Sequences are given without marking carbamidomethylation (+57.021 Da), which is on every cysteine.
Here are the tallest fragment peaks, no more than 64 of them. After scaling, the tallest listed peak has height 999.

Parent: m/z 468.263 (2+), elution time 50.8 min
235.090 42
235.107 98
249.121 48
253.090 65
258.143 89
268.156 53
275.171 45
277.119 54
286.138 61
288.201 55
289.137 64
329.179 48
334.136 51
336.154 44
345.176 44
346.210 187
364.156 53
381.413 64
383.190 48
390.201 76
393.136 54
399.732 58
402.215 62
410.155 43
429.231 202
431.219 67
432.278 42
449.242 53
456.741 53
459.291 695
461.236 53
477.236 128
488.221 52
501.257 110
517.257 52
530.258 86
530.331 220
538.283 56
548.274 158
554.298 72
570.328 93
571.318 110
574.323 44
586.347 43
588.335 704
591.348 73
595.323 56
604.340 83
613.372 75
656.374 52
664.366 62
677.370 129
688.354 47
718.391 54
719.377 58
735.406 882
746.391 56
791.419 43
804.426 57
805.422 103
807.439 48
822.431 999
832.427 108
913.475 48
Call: LSFELAQK
Chance of being right: 0.99
Modifications: none
Matched intensity: 59%
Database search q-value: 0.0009
From protein: Aspartate carbamoyltransferase catalytic subunit (pyrB, A5FB79)
Organism: Flavobacterium johnsoniae
Measured neutral mass: 934.511 Da
Marked peaks: 235.107 is internal SF, 258.143 is y2-NH3, 275.171 is y2, 277.119 is internal FE, 329.179 is y3-NH3, 346.210 is y3, 390.201 is internal FEL, 449.242 is a4, 459.291 is y4, 461.236 is internal FELA, 477.236 is b4, 570.328 is y5-H2O, 571.318 is y5-NH3, 588.335 is y5, 735.406 is y6, 804.426 is y7-H2O, 805.422 is y7-NH3, 822.431 is y7

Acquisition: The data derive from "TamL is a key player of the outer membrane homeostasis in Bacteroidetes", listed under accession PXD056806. Biological source: Flavobacterium johnsoniae. Sample conditions: medium: CYE medium. Peptides were produced with trypsin as the protease. Note that the instrument was timsTOF Pro.